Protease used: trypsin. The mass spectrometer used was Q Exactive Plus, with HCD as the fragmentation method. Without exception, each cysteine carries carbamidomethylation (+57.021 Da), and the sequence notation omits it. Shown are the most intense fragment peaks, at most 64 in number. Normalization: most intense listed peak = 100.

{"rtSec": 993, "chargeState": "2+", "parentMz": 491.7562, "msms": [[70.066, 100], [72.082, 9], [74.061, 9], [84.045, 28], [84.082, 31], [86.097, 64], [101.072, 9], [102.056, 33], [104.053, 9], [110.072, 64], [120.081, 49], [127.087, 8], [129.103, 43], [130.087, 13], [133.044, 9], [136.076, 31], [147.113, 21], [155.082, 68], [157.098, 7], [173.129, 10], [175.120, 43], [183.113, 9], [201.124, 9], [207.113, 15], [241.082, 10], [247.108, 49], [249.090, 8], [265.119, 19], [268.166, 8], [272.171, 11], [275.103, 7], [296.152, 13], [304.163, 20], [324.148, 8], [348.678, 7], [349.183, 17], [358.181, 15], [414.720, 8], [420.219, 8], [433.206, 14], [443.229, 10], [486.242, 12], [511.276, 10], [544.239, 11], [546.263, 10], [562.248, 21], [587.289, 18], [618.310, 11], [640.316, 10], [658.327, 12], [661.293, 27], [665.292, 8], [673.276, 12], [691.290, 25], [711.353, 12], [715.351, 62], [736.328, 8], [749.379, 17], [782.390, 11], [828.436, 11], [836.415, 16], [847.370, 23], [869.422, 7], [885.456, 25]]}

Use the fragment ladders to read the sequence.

The precursor at m/z 491.7562, charge 2+, has a neutral mass of 981.498 Da.

From a start of water plus a proton (19.018), the y ions read from the C-terminal end:
y1 175.120: +156.102 = R
y? 511.276: +336.156 = residues left unassigned
y? 640.316: +129.040 = E
y? 711.353: +71.037 = A
y? 782.390: +71.037 = A
y? 869.422: +87.032 = S
Last y ion to MH+: 113.08 = L/I

Together the steps give LSAAE<gap 336.156>R, with each open stretch written as its mass. Any L could be I.

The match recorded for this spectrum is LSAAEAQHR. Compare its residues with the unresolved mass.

AQH weighs 336.155, for the gap of 336.156.
Peptide mass: 981.499 Da (calculated).

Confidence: 0.95
Assigned peaks:
175.120: y1
511.276: y4
640.316: y5
711.353: y6
782.390: y7
869.422: y8
201.124: b2
183.113: b2-H2O
173.129: a2
84.045: immonium E-H2O
86.097: immonium L/I
101.072: immonium Q
102.056: immonium E
110.072: immonium H
Likely co-fragmented peptide: PGIGATHSSR, 2+, precursor 491.76. Ions: b2 155.082, b3 268.166, y3 349.183, y4 486.242, y5 587.289, y6 658.327, y7 715.351, y8 828.436, y9 885.456